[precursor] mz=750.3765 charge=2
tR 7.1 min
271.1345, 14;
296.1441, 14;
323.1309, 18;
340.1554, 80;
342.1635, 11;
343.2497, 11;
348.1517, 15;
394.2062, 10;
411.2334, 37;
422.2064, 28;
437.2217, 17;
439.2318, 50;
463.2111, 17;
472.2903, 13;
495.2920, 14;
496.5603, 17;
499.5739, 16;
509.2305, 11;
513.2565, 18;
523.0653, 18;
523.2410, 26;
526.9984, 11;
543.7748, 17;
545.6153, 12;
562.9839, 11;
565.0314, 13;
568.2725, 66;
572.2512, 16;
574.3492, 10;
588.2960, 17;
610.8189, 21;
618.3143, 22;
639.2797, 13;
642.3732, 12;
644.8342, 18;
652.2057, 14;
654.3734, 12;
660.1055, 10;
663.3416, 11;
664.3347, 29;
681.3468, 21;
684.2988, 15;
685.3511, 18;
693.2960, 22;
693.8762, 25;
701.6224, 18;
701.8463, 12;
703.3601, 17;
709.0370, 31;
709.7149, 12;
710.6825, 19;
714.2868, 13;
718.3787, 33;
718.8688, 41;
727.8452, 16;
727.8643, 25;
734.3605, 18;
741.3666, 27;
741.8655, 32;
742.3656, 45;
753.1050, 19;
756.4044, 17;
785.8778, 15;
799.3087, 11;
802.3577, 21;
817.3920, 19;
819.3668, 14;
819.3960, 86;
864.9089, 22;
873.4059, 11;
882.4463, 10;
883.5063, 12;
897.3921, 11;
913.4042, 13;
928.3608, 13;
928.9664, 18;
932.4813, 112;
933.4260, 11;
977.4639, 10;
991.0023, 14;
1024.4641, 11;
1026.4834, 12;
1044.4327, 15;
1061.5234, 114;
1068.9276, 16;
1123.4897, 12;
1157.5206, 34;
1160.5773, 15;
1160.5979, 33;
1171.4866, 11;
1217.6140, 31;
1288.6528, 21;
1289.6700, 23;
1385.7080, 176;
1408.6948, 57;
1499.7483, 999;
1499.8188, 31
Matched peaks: 819.3960 [y7], 932.4813 [y8], 1061.5234 [y9], 1160.5979 [y10], 1217.6140 [y11], 1288.6528 [y12], 644.8342 [y12 2+], 1385.7080 [y13], 340.1554 [b4], 439.2318 [b5], 568.2725 [b6], 681.3468 [b7], 882.4463 [b9], 1157.5206 [b11], 663.3416 [b7-H2O], 411.2334 [a5], 718.3787 [p-CH4SO 2+], 741.3666 [p-H2O 2+], 741.8655 [p-NH3 2+], 1499.7483 [p], 742.3656 [p-NH3 2+ isotope]
Interpretation: [+57.0215]-GPAGVELNSM[+15.9949]QPVK
Probability correct: 85%
Competing matches: none of these (prob. 15%)
Modifications: carbamidomethylation on the N-terminus and oxidation on M10
Chemical formula: C63H106N18O22S
Theoretical neutral mass: 1498.7450 Da
Mass error: -4.4 ppm
Cleavages seen: 9 of 13
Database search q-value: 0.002
Organism: Mus musculus
Neutral mass: 1498.738 Da
Order not fixed by the main ion series: N8-S9, M10-Q11, P12-K14

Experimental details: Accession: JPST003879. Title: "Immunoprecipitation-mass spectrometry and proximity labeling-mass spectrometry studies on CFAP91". Origin (species): Mus musculus. Sample conditions: method: nanoLC-MS/MS, timsTOF Pro. The digesting enzyme was trypsin.